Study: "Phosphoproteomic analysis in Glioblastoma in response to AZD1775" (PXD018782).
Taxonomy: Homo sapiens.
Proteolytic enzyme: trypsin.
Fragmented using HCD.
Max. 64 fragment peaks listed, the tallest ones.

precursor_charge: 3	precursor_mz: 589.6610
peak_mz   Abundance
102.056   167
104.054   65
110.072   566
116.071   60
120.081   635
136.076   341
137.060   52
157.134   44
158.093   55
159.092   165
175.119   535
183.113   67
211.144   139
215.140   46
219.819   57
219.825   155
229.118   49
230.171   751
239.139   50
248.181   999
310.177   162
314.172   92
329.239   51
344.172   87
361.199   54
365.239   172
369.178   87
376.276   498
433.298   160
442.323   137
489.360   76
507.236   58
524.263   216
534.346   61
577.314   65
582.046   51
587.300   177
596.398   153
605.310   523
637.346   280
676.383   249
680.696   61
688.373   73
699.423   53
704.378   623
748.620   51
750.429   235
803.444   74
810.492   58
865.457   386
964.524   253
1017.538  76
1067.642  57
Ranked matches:
1. [TMT6plex]-GSSGSVVVDLLYWR 99%
Modified residues: a TMT 6/10/11-plex tag on the N-terminus; Theoretical neutral mass: 1765.9566 Da; Error: +2.6 ppm; Matched intensity: 52%; Cleavages seen: 9 of 13; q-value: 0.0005; From protein: Isoform B of Reticulon-4 (RTN4, Q9NQC3-2); Observed mass: 1765.961 Da
Assignments:
* 136.076 = imm(Y)
* 158.093 = y1-17
* 159.092 = imm(W)
* 175.119 = y1
* 229.118 = DL internal
* 230.171 = intact tag
* 314.172 = VVD internal
* 344.172 = y2-17
* 361.199 = y2
* 507.236 = y3-17
* 524.263 = y3
* 577.314 = a5
* 587.300 = b5-18
* 605.310 = b5
* 637.346 = y4
* 676.383 = a6
* 688.373 = y12-18^2
* 704.378 = b6
* 750.429 = y5
* 803.444 = b7
* 865.457 = y6
* 964.524 = y7
* 1017.538 = b9